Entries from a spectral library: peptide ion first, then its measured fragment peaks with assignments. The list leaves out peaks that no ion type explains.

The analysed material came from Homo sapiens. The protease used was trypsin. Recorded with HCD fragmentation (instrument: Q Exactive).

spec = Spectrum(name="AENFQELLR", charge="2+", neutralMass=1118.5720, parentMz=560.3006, data=[(120.082, 29, "F immonium"), (158.094, 4, "y1-NH3"), (173.093, 90, "a2"), (175.120, 43, "y1"), (201.089, 63, "b2"), (226.084, 7, "EN-H2O internal"), (234.125, 28, "NF-CO internal"), (244.095, 9, "EN internal"), (258.110, 3, "QE internal"), (262.121, 3, "NF internal"), (271.178, 7, "y2-NH3"), (276.136, 10, "FQ internal"), (288.206, 18, "y2"), (297.122, 3, "b3-H2O"), (315.131, 22, "b3"), (371.197, 2, "QEL internal"), (390.180, 3, "NFQ internal"), (401.290, 32, "y3"), (462.203, 3, "b4"), (512.325, 4, "y4-H2O"), (530.334, 63, "y4"), (640.382, 8, "y5-H2O"), (641.369, 24, "y5-NH3"), (658.393, 76, "y5"), (805.461, 65, "y6"), (902.482, 27, "y7-NH3"), (919.506, 100, "y7"), (1030.534, 2, "y8-H2O"), (1031.526, 8, "y8-NH3")])
P(correct): 99%